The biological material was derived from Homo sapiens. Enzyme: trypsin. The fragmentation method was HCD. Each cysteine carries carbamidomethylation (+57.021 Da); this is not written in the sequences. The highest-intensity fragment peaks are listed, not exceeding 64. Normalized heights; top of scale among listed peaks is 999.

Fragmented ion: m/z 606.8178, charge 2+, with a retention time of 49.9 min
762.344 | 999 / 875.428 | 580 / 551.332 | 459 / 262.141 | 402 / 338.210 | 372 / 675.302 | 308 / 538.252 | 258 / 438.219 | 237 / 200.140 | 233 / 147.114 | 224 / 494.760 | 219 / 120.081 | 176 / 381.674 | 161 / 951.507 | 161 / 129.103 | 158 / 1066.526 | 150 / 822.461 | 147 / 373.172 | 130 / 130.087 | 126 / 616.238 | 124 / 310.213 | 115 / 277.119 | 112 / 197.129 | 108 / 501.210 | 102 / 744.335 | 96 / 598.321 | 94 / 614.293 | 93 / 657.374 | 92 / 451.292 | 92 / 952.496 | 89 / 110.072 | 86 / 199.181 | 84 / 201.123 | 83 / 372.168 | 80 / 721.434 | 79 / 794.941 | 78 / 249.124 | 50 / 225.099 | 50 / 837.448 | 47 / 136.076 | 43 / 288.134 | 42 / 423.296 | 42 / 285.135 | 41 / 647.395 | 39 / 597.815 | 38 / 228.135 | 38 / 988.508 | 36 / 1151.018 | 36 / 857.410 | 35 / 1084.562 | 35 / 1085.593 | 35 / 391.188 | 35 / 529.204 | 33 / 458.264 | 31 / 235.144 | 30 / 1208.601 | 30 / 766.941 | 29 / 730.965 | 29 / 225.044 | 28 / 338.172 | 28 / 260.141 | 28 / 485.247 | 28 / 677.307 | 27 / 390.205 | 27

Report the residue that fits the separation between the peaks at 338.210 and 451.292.
The separation is 113.082, consistent with leucine or isoleucine (L/I) at residue mass 113.084.

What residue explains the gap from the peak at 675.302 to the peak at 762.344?
The residue mass of serine (S) is 87.032, which matches the gap of 87.042.

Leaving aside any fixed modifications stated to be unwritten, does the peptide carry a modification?
Yes, it bears cyclisation to pyroglutamate on the N-terminus.

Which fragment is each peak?
147.114 [y1]; 262.141 [y2]; 391.188 [y3]; 538.252 [y4]; 675.302 [y5]; 762.344 [y6]; 381.674 [y6++]; 875.428 [y7]; 438.219 [y7++]; 988.508 [y8]; 494.760 [y8++]; 338.210 [b3]; 451.292 [b4]; 822.461 [b7]; 951.507 [b8]; 1066.526 [b9]; 129.103 [y1-H2O]; 130.087 [y1-NH3]; 373.172 [y3-H2O]; 744.335 [y6-H2O]; 857.410 [y7-H2O]; 1084.562 [y9-NH3]; 657.374 [b6-H2O]; 197.129 [a2]; 310.213 [a3]; 423.296 [a4]; 597.815 [precursor-H2O++]; 201.123 [internal-LS]; 225.099 [internal-SH]; 249.124 [internal-FE-CO]; 277.119 [internal-FE]; 285.135 [internal-HF]; 372.168 [internal-SHF]; 501.210 [internal-SHFE]; 529.204 [internal-HFED]; 110.072 [immonium H]; 120.081 [immonium F]

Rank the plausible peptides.
[Gln->pyro-Glu]-QIILSHFEDK
Estimated confidence: 99%

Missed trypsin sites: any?
No site was missed.

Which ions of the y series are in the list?
y1, y2, y3, y4, y5, y6, y7 and y8.

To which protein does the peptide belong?
Bifunctional 3'-5' exonuclease/ATP-dependent helicase WRN (WRN, Q14191), residues 911 to 920.

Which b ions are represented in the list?
b3, b4, b7, b8 and b9.